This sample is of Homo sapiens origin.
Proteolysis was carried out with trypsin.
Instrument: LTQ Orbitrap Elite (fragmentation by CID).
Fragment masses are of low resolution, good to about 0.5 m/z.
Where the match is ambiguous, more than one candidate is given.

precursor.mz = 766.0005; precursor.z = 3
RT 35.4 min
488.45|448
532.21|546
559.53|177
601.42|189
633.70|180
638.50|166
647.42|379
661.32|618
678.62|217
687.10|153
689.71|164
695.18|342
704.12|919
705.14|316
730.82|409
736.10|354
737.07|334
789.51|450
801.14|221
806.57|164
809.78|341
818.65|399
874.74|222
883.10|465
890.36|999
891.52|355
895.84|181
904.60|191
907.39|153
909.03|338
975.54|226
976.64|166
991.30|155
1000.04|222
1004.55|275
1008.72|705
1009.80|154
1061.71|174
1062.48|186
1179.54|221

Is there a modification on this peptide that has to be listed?
Modified: yes (carbamidomethylation on C1).

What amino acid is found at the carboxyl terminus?
Arginine, written R.

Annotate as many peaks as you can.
{"532.21": "y4", "661.32": "y5", "789.51": "y6", "890.36": "y7", "559.53": "y9++", "1000.04": "y17++", "806.57": "b7", "1179.54": "b10", "647.42": "b11++", "704.12": "b12++", "818.65": "b14++", "883.10": "b15++", "1061.71": "b18++", "638.50": "b11-H2O++", "891.52": "y7 13C"}

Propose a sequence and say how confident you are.
- C[+57.0215]HPNSPLDEENLTQENQDR | 99%

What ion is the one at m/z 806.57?
What appears at m/z 806.57 is b7, namely the first 7 residues (CHPNSPL), charge 1+.